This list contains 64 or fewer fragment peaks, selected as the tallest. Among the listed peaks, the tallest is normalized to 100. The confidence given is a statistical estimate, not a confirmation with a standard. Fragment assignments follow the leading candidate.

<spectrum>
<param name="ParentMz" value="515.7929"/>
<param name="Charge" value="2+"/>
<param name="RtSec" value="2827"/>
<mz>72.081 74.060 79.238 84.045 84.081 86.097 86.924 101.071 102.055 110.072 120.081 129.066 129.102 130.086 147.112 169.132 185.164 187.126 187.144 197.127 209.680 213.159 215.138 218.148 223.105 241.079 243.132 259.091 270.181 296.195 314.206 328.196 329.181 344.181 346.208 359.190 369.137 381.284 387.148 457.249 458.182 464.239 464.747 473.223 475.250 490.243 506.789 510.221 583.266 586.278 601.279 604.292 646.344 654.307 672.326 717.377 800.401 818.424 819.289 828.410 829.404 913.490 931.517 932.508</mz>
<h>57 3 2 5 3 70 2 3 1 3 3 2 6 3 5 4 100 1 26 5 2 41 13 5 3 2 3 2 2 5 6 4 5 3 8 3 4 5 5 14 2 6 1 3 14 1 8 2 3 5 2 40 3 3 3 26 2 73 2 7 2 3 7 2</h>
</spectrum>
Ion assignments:
185.16  a2
818.42  y7
86.10  immonium L/I
72.08  immonium V
213.16  b2
604.29  y5
187.14  int. LT-28
717.38  y6
475.25  y4
215.14  int. LT
506.79  prec-18(2+)
346.21  y3
931.52  y8
129.10  y1-18
314.21  b3
586.28  y5-18
218.15  y2
197.13  int. LT-18
387.15  int. EEQ
296.20  b3-18
84.05  immonium E-18
329.18  y3-17
147.11  y1
369.14  int. EEQ-18
328.20  y3-18
913.49  y8-18
84.08  immonium K-17
473.22  int. TIEE
344.18  int. TIE
74.06  immonium T
101.07  immonium Q
130.09  y1-17
359.19  y6(2+)
243.13  int. IE
241.08  int. EE-18
800.40  y7-18
259.09  int. EE
102.06  immonium E
Suggested sequence: VLTIEEQAK
Match probability: 99%
Not ruled out: none in contention
Modified residues: none; Formula: C45H79N11O16; Theoretical neutral mass: 1029.5706 Da; Backbone bonds with an ion: 8 of 8; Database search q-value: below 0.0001; Species: Bacillus atrophaeus; Residues whose order the peaks leave open: none

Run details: Biological source: Bacillus atrophaeus ATCC 9372. Recorded for this sample: strain: ATCC 9372; material: spores; extract: SDS-PAGE single band, trypsin digest. Peptides were produced with trypsin as the protease. MS/MS acquired on Q Exactive HF.